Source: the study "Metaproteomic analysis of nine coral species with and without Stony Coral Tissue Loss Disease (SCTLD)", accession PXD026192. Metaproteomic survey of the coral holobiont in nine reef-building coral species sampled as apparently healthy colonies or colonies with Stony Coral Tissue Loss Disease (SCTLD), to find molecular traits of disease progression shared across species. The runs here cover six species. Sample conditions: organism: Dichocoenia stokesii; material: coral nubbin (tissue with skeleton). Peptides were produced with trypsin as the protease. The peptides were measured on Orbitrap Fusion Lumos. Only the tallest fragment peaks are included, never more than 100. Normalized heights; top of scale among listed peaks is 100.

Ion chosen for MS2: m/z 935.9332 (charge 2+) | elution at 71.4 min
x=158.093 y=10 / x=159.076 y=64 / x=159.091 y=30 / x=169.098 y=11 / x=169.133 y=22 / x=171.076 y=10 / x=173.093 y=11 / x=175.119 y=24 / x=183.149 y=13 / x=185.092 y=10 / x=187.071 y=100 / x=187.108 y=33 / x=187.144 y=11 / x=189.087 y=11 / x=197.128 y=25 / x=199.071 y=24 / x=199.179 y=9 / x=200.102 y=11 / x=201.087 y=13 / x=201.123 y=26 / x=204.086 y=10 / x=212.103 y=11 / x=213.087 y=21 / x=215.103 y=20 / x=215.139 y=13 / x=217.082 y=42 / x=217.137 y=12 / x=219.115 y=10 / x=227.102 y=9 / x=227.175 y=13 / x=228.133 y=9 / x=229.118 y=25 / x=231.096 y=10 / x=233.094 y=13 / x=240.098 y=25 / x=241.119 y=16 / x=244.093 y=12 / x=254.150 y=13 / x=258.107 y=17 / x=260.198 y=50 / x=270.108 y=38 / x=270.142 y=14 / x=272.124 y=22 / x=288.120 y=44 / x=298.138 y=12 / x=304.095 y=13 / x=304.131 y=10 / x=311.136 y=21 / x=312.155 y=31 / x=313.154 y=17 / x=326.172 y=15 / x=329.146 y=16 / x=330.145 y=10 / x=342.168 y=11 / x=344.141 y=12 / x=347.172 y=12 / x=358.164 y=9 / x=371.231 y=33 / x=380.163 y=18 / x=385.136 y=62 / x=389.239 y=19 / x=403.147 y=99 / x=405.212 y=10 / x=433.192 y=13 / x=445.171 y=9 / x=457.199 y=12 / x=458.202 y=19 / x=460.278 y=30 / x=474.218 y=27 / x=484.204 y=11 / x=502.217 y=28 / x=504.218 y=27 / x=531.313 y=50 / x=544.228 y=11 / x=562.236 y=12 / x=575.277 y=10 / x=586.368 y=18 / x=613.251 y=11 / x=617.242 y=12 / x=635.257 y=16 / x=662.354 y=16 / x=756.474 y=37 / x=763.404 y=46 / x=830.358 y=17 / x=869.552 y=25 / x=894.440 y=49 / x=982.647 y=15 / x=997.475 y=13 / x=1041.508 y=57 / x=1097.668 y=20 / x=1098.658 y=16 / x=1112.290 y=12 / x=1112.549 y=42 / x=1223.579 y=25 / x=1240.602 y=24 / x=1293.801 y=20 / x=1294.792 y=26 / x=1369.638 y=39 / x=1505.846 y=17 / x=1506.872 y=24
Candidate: N[Deamidated]ATN[Deamidated]VEQAFMTMAAEIK
ID confidence: near certain, 98%
Other candidates: n/a
Modifications: deamidation on N1 and deamidation on N4
Calculated mass: 1869.8489 Da
Error: +1.6 ppm
Bond coverage: 14 of 16
Measured neutral mass: 1869.852 Da
Residues the ladder does not order: N1-A2, I16-K17
Peak labels: 159.076 [a2] | 173.093 [internal AT] | 187.071 [b2] | 187.108 [internal N[Deamidated]V-CO] | 189.087 [internal TN[Deamidated]-CO] | 199.071 [internal TN[Deamidated]-H2O] | 200.102 [internal QA] | 201.087 [internal AE] | 201.123 [internal VE-CO] | 215.103 [internal N[Deamidated]V] | 217.082 [internal TN[Deamidated]] | 219.115 [internal AF] | 229.118 [internal VE] | 233.094 [internal MT] | 240.098 [internal EQ-H2O] | 258.107 [internal EQ] | 260.198 [y2] | 270.108 [b3-H2O] | 272.124 [internal AAE] | 288.120 [b3] | 304.131 [internal TMA] | 311.136 [internal EQA-H2O] | 329.146 [internal EQA] | 347.172 [internal QAF] | 371.231 [y3-H2O] | 380.163 [internal FMT] | 385.136 [b4-H2O] | 389.239 [y3] | 403.147 [b4] | 460.278 [y4] | 474.218 [a5] | 484.204 [b5-H2O] | 502.217 [b5] | 531.313 [y5] | 613.251 [b6-H2O] | 662.354 [y6] | 763.404 [y7] | 830.358 [b8] | 894.440 [y8] | 1041.508 [y9] | 1112.549 [y10] | 1223.579 [y11-NH3] | 1240.602 [y11] | 1369.638 [y12]